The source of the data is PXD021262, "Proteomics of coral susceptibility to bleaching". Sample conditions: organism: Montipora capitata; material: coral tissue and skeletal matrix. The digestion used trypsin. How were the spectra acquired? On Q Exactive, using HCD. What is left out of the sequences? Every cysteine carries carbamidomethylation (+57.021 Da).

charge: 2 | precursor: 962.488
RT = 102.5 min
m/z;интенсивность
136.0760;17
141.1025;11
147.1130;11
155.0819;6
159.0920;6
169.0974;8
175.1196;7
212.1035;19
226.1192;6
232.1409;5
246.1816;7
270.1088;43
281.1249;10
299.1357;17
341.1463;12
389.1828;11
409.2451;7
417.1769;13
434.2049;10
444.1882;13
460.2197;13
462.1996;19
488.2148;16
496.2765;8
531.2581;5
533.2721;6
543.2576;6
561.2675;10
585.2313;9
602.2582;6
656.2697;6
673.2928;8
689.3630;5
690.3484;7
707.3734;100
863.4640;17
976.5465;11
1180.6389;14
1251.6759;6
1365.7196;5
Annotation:
  147.1130 y1 +K
  246.1816 y2 +V
  409.2451 y3 +Y
  496.2765 y4 +S
  707.3734 y6 +PN
  863.4640 y8 +GV
  976.5465 y9 +L
  1180.6389 y11 +GF
  1251.6759 y12 +A
  1365.7196 y13 +N
  169.0974 b2 +AP
  226.1192 b3 +G
  341.1463 b4 +D
  488.2148 b5 +F
  673.2928 b7 +AN
  689.3630 y6-H2O
  690.3484 y6-NH3
  656.2697 b7-NH3
  141.1025 a2
  460.2197 a5
  155.0819 PG internal
  212.1035 PN internal
  270.1088 PGD internal
  281.1249 PNS-H2O internal
  299.1357 PNS internal
  417.1769 PGDF internal
  462.1996 PNSY internal
  561.2675 PNSYV internal
  602.2582 PGDFAN internal
  136.0760 imm Y
Rank 1: APGDFANAGFLGVPNSYVK, probability 99%
Calculated monoisotopic mass: 1922.9527 Da | Matched intensity: 85% | Backbone bonds with an ion: 14 of 18